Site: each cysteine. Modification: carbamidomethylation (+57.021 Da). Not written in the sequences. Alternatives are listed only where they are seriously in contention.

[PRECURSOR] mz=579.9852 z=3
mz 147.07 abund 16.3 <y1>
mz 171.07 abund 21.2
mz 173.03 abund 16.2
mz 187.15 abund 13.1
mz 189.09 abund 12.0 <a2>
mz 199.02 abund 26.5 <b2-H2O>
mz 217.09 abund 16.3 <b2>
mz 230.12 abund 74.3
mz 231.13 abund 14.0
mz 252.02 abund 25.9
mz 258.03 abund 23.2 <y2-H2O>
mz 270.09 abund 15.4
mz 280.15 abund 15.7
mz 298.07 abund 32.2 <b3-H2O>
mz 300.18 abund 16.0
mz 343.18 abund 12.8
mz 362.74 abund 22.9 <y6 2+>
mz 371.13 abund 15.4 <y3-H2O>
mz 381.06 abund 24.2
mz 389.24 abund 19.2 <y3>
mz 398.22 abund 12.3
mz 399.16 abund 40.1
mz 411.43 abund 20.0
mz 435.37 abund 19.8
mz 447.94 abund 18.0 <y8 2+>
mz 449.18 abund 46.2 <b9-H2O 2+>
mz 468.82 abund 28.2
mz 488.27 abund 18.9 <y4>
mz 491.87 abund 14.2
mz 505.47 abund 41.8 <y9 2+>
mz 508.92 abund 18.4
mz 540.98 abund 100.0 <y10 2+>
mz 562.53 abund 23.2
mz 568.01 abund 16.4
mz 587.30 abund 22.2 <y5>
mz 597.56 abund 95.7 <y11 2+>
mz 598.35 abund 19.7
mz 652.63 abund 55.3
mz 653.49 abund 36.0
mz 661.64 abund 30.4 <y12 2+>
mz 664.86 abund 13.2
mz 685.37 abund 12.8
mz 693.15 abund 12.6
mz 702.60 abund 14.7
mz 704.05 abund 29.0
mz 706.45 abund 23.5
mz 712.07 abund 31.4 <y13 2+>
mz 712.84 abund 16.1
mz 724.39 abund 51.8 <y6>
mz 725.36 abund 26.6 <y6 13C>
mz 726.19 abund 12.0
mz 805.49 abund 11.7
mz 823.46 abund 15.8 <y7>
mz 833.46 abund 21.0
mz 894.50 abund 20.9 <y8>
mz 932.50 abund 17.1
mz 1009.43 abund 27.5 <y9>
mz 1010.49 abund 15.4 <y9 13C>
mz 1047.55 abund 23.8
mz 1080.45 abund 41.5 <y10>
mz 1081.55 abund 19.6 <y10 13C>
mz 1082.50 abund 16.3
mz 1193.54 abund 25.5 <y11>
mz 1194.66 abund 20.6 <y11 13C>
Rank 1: ESVTQIADAVHVVLEK - confident, 99%
Modified residues: none
Mass error: +1.7 ppm
Backbone bonds with an ion: 13 of 15
Protein: Cell shape-determining protein MreB (mreB, D6GR72)
Residues: 254-269

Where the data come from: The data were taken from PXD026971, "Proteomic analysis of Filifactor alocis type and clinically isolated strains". Species sampled: Filifactor alocis. Experimental condition: material: cells; medium: fastidious anaerobe agar; time: 3 days; extract: tryptic digest (PreOmics iST). Protease for the digest: trypsin. Run on Orbitrap Fusion, fragmented with HCD. Fragment tolerance: 0.5 m/z.